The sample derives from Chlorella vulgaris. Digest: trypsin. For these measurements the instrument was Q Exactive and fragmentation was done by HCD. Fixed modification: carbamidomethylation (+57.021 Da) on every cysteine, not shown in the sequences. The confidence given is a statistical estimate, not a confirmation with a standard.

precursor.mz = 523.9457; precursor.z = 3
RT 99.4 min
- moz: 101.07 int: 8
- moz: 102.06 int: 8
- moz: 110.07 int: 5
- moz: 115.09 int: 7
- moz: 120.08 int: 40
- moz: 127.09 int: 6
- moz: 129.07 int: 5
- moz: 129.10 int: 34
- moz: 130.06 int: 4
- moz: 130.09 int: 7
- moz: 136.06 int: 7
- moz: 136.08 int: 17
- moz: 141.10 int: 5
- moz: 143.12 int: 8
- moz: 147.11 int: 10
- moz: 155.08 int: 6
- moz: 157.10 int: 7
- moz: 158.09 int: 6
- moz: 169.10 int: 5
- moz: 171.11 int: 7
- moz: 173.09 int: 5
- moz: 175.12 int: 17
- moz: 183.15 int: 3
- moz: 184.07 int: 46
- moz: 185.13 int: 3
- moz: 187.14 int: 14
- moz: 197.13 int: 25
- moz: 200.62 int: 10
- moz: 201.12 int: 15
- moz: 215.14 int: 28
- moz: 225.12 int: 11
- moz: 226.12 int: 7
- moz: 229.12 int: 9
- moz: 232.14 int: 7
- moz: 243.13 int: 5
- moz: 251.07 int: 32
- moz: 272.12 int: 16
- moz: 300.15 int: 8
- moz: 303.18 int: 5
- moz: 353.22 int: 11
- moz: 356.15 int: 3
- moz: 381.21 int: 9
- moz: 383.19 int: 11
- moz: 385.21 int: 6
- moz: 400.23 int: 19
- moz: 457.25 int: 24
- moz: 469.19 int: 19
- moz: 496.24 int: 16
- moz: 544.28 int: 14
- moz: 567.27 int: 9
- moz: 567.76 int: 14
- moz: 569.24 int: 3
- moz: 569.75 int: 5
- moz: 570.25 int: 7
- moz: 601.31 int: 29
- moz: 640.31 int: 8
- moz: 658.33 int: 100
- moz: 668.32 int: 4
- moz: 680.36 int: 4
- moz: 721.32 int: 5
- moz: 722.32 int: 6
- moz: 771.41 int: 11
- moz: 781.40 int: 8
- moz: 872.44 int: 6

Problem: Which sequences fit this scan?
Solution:
#1 ELGVDLATIGGSGPAGR	0.99

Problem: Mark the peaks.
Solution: 175.12 y1, 232.14 y2, 303.18 y3, 400.23 y4, 200.62 y4^2+, 457.25 y5, 544.28 y6, 601.31 y7, 658.33 y8, 771.41 y9, 243.13 b2, 300.15 b3, 158.09 y1-17, 640.31 y8-18, 225.12 b2-18, 381.21 b4-18, 496.24 b5-18, 680.36 b7-18, 781.40 b8-18, 102.06 a1, 215.14 a2, 101.07 int. AG-28, 127.09 int. GP-28, 129.07 int. AG, 129.10 int. GV-28, 141.10 int. PA-28, 143.12 int. LG-28, 155.08 int. GP, 157.10 int. GV, 169.10 int. PA, 171.11 int. LG, 173.09 int. AT, 185.13 int. LA, 226.12 int. GPA, 272.12 int. GVD, 385.21 int. LGVD

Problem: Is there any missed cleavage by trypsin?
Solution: No missed cleavages.

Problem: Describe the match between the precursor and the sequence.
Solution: By calculation the m/z is 523.9459, which means an error of -0.4 ppm.

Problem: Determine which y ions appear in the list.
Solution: y1, y2, y3, y4, y5, y6, y7, y8 and y9.